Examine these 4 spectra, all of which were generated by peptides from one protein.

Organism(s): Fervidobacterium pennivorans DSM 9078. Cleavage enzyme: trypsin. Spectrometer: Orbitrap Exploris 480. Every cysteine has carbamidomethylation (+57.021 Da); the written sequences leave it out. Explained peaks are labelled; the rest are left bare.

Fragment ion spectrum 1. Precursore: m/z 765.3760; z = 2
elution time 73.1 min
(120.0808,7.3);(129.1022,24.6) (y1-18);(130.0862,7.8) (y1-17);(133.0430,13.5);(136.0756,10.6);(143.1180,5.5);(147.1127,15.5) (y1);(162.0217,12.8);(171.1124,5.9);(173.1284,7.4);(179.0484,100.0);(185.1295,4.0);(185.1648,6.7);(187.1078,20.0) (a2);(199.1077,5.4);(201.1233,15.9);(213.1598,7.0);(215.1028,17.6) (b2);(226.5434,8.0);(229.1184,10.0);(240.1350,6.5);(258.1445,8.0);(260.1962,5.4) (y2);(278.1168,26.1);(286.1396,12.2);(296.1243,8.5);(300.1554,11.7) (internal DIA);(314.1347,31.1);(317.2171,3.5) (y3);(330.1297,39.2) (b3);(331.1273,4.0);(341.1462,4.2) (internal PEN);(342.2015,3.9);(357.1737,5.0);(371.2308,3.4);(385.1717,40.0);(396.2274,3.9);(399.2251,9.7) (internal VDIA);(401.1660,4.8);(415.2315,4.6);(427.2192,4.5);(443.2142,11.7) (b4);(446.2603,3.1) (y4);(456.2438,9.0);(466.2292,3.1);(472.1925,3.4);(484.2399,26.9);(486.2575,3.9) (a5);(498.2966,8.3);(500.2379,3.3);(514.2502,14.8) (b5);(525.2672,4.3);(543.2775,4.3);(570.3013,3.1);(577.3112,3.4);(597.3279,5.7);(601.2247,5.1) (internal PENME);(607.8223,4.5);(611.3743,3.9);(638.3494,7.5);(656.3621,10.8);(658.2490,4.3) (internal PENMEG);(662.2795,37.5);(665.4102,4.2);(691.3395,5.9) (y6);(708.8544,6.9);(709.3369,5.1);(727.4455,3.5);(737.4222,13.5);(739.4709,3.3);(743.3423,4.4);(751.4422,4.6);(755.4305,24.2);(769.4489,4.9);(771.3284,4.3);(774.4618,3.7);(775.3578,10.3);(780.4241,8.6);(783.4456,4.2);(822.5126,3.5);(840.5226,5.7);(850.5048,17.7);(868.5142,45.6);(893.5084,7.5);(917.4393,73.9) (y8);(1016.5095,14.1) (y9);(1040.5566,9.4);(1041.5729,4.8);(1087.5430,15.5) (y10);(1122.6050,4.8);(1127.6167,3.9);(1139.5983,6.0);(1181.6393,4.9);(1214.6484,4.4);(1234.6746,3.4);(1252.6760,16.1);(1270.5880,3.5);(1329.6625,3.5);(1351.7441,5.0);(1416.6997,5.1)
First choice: DVDIAVPENMEGIK, very high

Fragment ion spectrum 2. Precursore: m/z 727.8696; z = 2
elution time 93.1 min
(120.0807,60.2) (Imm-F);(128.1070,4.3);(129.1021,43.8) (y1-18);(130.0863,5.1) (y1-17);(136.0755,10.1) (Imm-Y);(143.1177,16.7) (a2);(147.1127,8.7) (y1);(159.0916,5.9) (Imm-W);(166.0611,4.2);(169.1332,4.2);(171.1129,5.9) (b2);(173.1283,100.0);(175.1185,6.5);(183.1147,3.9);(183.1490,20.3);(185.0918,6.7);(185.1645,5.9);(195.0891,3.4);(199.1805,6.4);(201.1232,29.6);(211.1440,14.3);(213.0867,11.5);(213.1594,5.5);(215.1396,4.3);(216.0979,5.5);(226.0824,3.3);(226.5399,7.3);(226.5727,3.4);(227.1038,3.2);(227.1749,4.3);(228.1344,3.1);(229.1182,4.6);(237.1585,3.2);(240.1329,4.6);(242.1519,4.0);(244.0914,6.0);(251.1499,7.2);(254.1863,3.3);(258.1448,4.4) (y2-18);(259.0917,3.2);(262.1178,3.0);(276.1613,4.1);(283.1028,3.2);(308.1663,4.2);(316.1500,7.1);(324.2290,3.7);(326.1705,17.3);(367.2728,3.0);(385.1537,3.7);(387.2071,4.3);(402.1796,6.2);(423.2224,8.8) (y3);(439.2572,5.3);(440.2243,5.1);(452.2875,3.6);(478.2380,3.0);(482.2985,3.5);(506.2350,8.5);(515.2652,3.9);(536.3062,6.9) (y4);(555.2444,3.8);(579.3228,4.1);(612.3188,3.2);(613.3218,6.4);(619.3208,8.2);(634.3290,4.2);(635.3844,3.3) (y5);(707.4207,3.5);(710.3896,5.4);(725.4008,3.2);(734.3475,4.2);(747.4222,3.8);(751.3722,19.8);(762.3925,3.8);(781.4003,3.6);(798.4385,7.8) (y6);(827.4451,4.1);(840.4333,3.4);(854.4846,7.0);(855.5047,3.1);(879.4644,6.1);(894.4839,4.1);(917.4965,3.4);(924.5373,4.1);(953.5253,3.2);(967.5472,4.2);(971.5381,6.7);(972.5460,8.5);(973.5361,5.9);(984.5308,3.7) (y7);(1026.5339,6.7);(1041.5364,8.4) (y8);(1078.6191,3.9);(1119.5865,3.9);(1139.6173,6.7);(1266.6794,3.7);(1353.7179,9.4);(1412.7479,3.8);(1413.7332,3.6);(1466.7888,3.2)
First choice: GLNEGWYVIFEK, very high

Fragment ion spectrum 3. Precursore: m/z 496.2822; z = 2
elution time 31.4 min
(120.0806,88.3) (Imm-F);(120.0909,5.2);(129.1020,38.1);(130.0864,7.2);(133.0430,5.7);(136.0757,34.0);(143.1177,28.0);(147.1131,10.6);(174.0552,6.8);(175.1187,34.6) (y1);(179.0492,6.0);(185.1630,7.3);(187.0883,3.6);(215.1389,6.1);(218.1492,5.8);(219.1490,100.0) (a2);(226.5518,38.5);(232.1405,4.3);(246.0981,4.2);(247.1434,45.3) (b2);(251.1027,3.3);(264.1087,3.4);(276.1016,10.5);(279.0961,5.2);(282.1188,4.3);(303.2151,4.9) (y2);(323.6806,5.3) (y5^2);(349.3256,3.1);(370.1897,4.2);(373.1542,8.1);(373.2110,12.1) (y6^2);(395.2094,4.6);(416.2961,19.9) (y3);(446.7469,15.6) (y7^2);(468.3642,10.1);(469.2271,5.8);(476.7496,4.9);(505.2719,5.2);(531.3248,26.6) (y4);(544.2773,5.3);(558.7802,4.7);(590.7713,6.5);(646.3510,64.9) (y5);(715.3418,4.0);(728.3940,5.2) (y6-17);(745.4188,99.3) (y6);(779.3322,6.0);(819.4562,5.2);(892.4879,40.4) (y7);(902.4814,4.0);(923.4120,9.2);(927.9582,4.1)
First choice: VFVDDIKR, very high

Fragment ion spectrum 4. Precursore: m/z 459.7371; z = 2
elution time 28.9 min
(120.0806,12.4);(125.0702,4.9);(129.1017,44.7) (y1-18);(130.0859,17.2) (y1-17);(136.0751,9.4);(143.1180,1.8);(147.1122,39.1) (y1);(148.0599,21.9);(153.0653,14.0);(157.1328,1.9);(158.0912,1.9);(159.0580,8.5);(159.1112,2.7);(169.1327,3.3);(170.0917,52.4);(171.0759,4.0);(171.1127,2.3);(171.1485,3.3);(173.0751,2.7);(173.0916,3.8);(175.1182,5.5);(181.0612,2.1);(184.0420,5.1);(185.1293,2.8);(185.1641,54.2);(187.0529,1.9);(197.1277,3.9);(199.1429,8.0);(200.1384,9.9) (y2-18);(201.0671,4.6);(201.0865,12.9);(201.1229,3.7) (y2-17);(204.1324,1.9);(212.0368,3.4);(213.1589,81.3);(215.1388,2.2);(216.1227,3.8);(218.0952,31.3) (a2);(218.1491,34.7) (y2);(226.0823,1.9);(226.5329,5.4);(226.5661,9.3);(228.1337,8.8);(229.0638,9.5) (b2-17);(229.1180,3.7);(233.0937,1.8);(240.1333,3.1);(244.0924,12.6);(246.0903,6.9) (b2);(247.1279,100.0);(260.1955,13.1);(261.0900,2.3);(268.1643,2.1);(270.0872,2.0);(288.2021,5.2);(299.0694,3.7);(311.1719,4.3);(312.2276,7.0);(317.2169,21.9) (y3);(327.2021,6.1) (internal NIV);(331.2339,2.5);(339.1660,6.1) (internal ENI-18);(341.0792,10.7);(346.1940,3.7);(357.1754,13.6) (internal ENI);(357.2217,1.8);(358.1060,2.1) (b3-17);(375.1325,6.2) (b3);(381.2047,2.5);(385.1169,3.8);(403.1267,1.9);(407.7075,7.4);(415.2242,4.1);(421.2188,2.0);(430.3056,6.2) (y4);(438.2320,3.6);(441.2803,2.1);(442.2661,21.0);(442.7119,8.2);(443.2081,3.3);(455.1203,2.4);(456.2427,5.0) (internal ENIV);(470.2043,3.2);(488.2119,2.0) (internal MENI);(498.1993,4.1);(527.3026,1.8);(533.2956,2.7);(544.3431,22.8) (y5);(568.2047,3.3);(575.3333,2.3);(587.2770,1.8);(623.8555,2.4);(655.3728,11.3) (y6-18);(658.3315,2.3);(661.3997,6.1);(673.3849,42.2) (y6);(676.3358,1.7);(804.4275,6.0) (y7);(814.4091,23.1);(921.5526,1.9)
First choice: NMENIVAK, very high

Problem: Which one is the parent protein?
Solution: ATP-binding protein (Ferpe_1580, H9UDQ1).

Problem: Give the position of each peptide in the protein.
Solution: VFVDDIKR (83-90), DVDIAVPENMEGIK (99-112), NMENIVAK (271-278), GLNEGWYVIFEK (464-475).

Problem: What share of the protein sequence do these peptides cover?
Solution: A total of 42 of 507 residues (8%).